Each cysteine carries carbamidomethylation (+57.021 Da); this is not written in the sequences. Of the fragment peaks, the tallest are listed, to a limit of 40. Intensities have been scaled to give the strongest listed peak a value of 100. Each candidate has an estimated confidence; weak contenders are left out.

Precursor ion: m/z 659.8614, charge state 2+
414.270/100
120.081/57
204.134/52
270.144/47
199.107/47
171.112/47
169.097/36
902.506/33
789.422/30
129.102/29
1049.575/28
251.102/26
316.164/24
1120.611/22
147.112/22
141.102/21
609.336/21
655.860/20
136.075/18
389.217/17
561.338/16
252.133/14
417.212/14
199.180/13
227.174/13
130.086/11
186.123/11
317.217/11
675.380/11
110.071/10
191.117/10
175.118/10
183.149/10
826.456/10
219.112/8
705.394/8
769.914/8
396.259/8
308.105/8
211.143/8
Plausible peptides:
1. TPAFLNNFPLGK, probability 0.99
Monoisotopic mass: 1317.7081 Da; Precursor error: +0.1 ppm; Backbone bonds with an ion: 11 of 11; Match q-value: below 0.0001; Source protein: Eukaryotic translation elongation factor 1 gamma (EEF1G, A0A671VRW6); Protein's organism: Sparus aurata
What each peak is: y(1) at 147.112 | y(2) at 204.134 | y(3) at 317.217 | y(4) at 414.270 | y(5) at 561.338 | y(6) at 675.380 | y(7) at 789.422 | y(8) at 902.506 | y(9) at 1049.575 | y(10) at 1120.611 | y(11)^2 at 609.336 | b(2) at 199.107 | b(3) at 270.144 | b(4) at 417.212 | y(1)-H2O at 129.102 | y(1)-NH3 at 130.086 | y(2)-H2O at 186.123 | y(4)-H2O at 396.259 | b(3)-H2O at 252.133 | a(2) at 171.112 | a(4) at 389.217 | int. PA-CO at 141.102 | int. PA at 169.097 | int. PL-CO at 183.149 | int. AF-CO at 191.117 | int. PL at 211.143 | int. AF at 219.112 | int. PAF at 316.164 | F immonium at 120.081

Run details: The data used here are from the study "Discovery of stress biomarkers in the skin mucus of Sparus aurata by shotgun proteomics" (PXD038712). The sample is from Sparus aurata. Sample details: material: skin mucus; treatment: hypoxia. Proteolysis: trypsin. Instrument: Q Exactive.